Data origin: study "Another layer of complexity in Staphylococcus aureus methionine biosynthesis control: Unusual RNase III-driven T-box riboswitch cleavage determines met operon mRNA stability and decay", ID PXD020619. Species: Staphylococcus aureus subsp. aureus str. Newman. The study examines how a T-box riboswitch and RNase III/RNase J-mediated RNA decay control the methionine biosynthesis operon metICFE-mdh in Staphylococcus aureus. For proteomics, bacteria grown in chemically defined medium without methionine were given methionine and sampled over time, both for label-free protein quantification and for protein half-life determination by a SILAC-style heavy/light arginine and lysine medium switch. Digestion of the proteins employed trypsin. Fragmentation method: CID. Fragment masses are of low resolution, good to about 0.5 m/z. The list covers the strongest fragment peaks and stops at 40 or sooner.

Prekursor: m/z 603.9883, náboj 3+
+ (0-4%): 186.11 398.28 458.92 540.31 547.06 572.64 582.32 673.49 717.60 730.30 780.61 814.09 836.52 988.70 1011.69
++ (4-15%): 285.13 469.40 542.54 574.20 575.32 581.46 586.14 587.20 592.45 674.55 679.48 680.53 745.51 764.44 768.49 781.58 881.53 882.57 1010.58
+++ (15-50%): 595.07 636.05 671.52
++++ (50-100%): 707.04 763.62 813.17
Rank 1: GQVLAAPGSITPH(+57.02)TEFK [55%]; else GQVLAAPGSITPHTEFK(+57.02) [10%]; else GQVLAAPGSITPHTE(+57.02)FK [10%]; else other [25%]
Localization is not certain.
Neutral mass: 1808.943 Da
Peak identities (best match):
y(7)²⁺	458.92
y(11)²⁺	636.05
y(12)²⁺	671.52
y(13)²⁺	707.04
y(14)²⁺	763.62
y(15)²⁺	813.17
b(2)	186.11
b(3)	285.13
b(4)	398.28
b(5)	469.40
b(6)	540.31
b(9)	781.58
b(12)²⁺	547.06